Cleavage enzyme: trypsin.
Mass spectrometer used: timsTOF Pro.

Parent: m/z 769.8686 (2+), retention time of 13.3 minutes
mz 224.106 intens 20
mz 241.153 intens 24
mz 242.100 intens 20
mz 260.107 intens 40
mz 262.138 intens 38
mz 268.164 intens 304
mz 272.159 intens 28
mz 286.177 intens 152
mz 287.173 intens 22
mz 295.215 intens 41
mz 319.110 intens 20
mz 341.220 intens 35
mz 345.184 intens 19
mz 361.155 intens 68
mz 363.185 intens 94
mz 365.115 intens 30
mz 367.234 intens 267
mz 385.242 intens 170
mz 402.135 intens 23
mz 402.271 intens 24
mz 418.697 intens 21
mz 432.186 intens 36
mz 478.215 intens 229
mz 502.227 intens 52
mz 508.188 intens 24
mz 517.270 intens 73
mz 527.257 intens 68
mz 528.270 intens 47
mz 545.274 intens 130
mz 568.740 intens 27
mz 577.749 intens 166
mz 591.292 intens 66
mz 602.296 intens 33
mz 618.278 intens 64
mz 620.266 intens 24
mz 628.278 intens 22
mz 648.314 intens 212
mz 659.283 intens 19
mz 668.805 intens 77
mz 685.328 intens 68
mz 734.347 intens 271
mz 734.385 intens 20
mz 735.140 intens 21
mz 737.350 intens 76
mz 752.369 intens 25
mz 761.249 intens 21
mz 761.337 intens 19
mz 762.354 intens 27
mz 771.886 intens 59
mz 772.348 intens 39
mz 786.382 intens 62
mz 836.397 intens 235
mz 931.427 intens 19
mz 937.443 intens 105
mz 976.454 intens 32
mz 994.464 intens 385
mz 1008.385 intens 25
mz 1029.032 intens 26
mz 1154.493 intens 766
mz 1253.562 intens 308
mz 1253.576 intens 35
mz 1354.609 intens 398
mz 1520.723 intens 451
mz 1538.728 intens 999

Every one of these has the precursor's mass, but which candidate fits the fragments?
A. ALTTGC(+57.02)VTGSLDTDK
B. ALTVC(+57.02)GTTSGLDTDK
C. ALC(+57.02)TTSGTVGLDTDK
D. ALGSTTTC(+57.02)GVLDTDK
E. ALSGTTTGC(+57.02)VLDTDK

Choice B (ALTVC(+57.02)GTTSGLDTDK). b and y ions that find a matching peak: 10 for A, 18 for B, 7 for C, 6 for D and 7 for E.

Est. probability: 99%
Labelled peaks:
internal VC(+57.02) 260.11
y2 262.14
b3-H2O 268.16
b3 286.18
y3 363.19
b4-H2O 367.23
b4 385.24
y8++ 418.70
y4 478.22
b5-H2O 527.26
b5 545.27
y11-H2O++ 568.74
y11++ 577.75
y5 591.29
b6 602.30
y12-H2O++ 618.28
y6 648.31
y13-H2O++ 668.81
b7-H2O 685.33
y14++ 734.35
b8-H2O 786.38
y8 836.40
y9 937.44
y10-H2O 976.45
y10 994.46
y11 1154.49
y12 1253.56
y13 1354.61
precursor 1538.73